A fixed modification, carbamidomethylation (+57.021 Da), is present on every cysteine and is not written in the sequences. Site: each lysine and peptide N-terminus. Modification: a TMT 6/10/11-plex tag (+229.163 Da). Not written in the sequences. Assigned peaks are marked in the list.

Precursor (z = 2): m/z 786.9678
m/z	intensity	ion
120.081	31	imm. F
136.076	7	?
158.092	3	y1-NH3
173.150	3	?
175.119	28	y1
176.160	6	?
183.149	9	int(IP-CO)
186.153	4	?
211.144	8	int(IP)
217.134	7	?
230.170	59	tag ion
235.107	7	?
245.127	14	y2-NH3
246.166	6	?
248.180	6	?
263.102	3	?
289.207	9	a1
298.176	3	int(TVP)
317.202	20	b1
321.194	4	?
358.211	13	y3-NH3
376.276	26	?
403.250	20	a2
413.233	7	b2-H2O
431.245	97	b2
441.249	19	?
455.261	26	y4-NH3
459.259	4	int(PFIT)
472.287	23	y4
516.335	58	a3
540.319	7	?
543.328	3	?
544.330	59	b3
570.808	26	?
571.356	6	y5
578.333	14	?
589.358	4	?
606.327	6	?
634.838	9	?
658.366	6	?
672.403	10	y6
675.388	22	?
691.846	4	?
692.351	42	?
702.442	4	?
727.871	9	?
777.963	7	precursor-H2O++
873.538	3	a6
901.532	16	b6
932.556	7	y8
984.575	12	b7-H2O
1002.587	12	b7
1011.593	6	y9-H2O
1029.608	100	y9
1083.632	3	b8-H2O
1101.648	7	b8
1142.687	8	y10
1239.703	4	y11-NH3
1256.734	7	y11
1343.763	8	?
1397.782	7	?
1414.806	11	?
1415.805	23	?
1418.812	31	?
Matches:
* SNIPFITVPLSR [very high, 99%]
Modified residues: only the fixed ones
Calculated mass: 1571.9238 Da
Matched intensity: 68%
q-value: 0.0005
Source protein: Delta-1-pyrroline-5-carboxylate synthase (ALDH18A1, P54886)
Location: 44-55
Protein's organism: Homo sapiens
Peptide ends: one end was not made by the enzyme

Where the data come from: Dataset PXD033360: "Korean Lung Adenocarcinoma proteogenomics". In terms of species, the sample is from Homo sapiens. The sample: material: lung tissue; clinical group: never-smoker lung adenocarcinoma without EGFR or ALK alteration; extract: tryptic peptides, high-pH reversed-phase fraction, global proteome; fraction: 22. The digestion used trypsin. Data were collected with HCD fragmentation on Q Exactive.